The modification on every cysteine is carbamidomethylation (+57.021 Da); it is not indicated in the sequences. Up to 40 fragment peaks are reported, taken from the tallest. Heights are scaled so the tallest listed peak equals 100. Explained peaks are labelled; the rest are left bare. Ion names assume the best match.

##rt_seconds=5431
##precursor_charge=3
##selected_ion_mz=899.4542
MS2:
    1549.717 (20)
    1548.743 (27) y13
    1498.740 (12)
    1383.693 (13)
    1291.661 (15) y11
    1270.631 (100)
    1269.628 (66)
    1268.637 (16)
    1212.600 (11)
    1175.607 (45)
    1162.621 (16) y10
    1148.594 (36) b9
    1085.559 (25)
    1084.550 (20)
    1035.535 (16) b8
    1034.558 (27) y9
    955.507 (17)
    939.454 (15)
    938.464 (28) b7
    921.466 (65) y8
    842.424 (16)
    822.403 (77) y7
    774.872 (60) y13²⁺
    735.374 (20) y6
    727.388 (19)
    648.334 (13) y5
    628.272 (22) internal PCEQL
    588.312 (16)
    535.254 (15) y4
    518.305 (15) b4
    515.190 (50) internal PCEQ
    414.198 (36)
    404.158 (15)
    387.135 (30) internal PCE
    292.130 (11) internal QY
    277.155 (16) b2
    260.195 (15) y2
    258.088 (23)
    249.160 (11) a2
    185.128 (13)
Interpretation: YLLQYQEPIPCEQLVSSLCDIK
Match confidence: 99%
Elemental formula: C120H190N28O38S2
Error: +6.3 ppm
Share of listed intensity explained: 54%
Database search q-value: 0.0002
Observed mass: 2695.341 Da
Order taken from the database: Y1-L2, L3-Q4, Y5-E7, P10-C11, C19-D20, I21-K22

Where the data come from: Protein digestion was performed with trypsin. MS2 spectra: HCD, acquired on Q Exactive HF-X.